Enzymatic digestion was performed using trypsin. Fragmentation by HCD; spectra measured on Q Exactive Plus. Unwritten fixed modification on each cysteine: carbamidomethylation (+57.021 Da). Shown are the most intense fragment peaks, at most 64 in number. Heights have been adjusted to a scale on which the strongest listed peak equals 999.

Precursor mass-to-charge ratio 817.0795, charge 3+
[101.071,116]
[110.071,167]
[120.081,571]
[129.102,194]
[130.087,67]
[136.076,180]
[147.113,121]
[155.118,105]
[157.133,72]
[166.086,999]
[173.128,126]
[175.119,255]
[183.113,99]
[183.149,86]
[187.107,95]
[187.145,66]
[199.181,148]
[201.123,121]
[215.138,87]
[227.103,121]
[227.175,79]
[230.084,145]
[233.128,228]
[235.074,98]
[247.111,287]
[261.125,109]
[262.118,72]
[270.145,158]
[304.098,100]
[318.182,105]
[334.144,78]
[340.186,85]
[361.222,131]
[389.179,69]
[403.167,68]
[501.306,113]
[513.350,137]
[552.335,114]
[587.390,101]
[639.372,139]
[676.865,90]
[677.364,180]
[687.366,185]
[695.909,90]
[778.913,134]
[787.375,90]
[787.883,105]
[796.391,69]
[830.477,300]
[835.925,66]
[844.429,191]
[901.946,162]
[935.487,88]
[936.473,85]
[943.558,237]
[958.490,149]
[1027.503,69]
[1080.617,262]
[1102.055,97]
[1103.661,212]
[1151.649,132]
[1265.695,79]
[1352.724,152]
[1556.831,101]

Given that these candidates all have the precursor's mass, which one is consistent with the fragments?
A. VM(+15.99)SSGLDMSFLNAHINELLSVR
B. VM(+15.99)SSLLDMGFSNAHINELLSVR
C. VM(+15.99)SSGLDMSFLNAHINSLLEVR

Answer B: VM(+15.99)SSLLDMGFSNAHINELLSVR. The b and y ion matches total 11 for A, 18 for B and 9 for C.

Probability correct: 0.99
Fragment annotation:
ion	m/z
H immonium	110.071
F immonium	120.081
y1	175.119
b2-CH4SO	183.113
b2	247.111
b3-CH4SO	270.145
DMG internal	304.098
b3	334.144
y3	361.222
b4-H2O	403.167
y5	587.390
y12++	676.865
y14++	778.913
y7	830.477
y15-NH3++	835.925
y15++	844.429
y16++	901.946
y8	943.558
y17++	958.490
y9	1080.617
y20++	1102.055
y10	1151.649
y11	1265.695
y12	1352.724
y14	1556.831